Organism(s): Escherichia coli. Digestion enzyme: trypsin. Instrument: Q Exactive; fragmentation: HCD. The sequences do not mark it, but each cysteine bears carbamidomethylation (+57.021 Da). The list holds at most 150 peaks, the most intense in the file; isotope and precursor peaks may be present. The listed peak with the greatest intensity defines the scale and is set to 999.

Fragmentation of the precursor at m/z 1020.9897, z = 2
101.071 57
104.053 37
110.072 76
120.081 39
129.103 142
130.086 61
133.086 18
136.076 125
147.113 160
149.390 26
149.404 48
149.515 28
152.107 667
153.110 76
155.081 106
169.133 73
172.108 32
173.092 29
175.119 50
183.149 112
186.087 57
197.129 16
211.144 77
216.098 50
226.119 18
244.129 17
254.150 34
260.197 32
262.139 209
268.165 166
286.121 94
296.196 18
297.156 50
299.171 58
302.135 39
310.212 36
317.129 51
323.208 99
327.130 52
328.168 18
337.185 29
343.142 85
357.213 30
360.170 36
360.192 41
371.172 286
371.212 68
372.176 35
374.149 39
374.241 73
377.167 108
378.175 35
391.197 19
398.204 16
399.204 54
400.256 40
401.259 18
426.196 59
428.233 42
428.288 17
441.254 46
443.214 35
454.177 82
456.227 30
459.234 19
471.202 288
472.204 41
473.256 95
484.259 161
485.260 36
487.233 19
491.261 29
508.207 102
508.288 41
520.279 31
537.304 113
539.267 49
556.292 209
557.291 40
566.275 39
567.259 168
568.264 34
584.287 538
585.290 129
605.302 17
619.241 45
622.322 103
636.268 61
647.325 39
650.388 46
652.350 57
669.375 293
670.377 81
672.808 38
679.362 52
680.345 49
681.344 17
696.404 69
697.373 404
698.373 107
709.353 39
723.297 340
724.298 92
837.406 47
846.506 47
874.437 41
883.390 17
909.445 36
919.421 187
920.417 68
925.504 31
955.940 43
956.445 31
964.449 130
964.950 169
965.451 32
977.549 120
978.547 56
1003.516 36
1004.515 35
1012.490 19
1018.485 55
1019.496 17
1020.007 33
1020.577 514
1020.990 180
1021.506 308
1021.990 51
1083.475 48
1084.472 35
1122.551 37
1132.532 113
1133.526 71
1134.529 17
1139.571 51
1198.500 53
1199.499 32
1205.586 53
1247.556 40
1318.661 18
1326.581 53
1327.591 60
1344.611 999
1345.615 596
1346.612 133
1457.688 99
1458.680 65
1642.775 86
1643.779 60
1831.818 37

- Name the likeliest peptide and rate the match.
  1) LPGMGQIPDNVK(cr)SQMDDK | 99%

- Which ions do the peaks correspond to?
  101.071: Imm-Q
104.053: Imm-M
129.103: y1-H2O
130.086: y1-NH3
147.113: y1
155.081: internal PG
183.149: a2
186.087: internal GQ
211.144: b2
216.098: internal SQ
244.129: y2-H2O
262.139: y2
268.165: b3
286.121: internal PGM
296.196: internal VK(cr)
299.171: internal GQI
317.129: internal MGQ
327.130: internal PDN
343.142: internal PGMG
371.212: a4
374.149: internal GMGQ
377.167: y3
399.204: b4
426.196: internal PDNV
428.233: a5
456.227: b5
471.202: internal PGMGQ
472.204: internal PGMGQ isotope
508.207: y4
556.292: a6
557.291: a6 isotope
566.275: b6-H2O
567.259: b6-NH3
568.264: b6-NH3 isotope
584.287: b6
585.290: b6 isotope
619.241: y5-NH3
622.322: internal PDNVK(cr)
636.268: y5
669.375: a7
670.377: a7 isotope
672.808: y11²⁺
679.362: b7-H2O
680.345: b7-NH3
681.344: b7-NH3 isotope
697.373: b7
698.373: b7 isotope
709.353: internal PDNVK(cr)S
723.297: y6
724.298: y6 isotope
909.445: b9
919.421: y7
920.417: y7 isotope
955.940: y17-NH3²⁺
956.445: y17-NH3²⁺ isotope
964.449: y17²⁺
964.950: y17²⁺ isotope
965.451: y17²⁺ 2nd isotope
1018.485: y8
1019.496: y8 isotope
1020.990: p²⁺
1122.551: b11
1132.532: y9
1133.526: y9 isotope
1134.529: y9 2nd isotope
1247.556: y10
1327.591: y11-NH3
1344.611: y11
1345.615: y11 isotope
1346.612: y11 2nd isotope
1457.688: y12
1458.680: y12 isotope
1642.775: y14
1643.779: y14 isotope

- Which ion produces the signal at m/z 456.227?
  m/z 456.227 is labelled b5, which refers to the first 5 residues (LPGMG), charge 1+.

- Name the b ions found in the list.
  b2, b3, b4, b5, b6, b7, b9 and b11.

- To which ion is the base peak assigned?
  The peak at m/z 1344.611 belongs to y11, i.e. the last 11 residues (PDNVKSQMDDK), charge 1+.

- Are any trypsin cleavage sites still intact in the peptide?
  No, none.